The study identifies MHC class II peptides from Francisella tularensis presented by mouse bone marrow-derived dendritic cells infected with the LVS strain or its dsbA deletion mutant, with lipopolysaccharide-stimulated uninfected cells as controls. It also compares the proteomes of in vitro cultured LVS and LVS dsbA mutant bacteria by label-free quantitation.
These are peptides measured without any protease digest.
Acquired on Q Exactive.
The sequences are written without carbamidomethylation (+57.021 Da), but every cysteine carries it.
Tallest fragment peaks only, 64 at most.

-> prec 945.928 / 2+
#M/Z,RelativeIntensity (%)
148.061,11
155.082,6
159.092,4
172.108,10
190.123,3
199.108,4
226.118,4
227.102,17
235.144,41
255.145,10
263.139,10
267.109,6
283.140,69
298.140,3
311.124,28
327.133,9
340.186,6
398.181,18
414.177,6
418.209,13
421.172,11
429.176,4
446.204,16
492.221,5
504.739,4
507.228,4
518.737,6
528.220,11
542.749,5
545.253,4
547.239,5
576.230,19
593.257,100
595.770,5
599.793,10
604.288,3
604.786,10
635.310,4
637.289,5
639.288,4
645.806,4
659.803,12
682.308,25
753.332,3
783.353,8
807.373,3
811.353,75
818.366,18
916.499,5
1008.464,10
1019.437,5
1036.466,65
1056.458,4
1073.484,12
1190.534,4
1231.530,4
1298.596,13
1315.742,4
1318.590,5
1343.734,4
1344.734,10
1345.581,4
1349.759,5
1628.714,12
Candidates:
1. YVPWNFHEPQPGQYE - 99%
Modified residues: none | Formula: C90H115N21O25 | Calculated mass: 1889.8373 Da | Backbone bonds with an ion: 7 of 14 | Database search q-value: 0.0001 | Measured neutral mass: 1889.841 Da | Residues whose order the peaks leave open: Y1-V2, P3-W4, F6-E8, P9-Q10, P11-Q13
Fragment annotation:
mz,ion
148.061,y1
159.092,immonium W
235.144,a2
263.139,b2
283.140,QPG internal
311.124,y2
398.181,PWN internal
414.177,FHE internal
421.172,y3-H2O
446.204,PGQY internal
492.221,HEPQ internal
528.220,NFHE internal
545.253,PWNF internal
576.230,y5-NH3
593.257,y5
682.308,PWNFH internal
811.353,PWNFHE internal
818.366,y7
1056.458,b8-NH3
1073.484,b8
1231.530,y10
1298.596,b10
1345.581,y11
1628.714,y13